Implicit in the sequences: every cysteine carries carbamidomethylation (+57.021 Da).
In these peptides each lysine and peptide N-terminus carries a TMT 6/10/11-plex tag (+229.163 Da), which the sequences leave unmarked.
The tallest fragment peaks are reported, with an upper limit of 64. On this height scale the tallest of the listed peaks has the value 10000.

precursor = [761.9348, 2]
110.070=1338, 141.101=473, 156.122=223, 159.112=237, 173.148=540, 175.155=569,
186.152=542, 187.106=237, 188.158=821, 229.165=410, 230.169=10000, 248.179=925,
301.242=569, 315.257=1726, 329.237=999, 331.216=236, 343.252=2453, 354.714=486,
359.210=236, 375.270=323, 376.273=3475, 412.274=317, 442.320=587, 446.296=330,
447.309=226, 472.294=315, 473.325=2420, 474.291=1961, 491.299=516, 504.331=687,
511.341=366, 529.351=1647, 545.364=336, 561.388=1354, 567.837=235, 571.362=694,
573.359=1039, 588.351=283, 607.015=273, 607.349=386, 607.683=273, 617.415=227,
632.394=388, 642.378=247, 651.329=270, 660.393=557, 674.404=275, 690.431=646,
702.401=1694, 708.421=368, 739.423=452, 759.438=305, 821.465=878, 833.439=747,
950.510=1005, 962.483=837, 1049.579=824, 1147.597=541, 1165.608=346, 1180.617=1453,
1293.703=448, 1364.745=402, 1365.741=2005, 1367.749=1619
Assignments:
376.273	y1 +K
447.309	y2 +A
1180.617	y9
343.252	b1 +I
759.438	b5
1147.597	b9
315.257	a1
230.169	tag ion
Peptide call: ITSIDTSEAK (confidence 90%)
Calculated mass: 1521.8656 Da; Error: -6.9 ppm; Bond coverage: 4 of 9; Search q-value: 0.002; Stretches of unproven order: T2-D5, T6-E8
Probable second peptide in the scan: EIVHIQAGQCGNQIGAK/3 at m/z 761.08, with b2 472.294, y3 504.331, b3 571.362, y4 617.415, b4 708.421

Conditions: Enzyme used for proteolysis: trypsin. Which fragmentation method? HCD.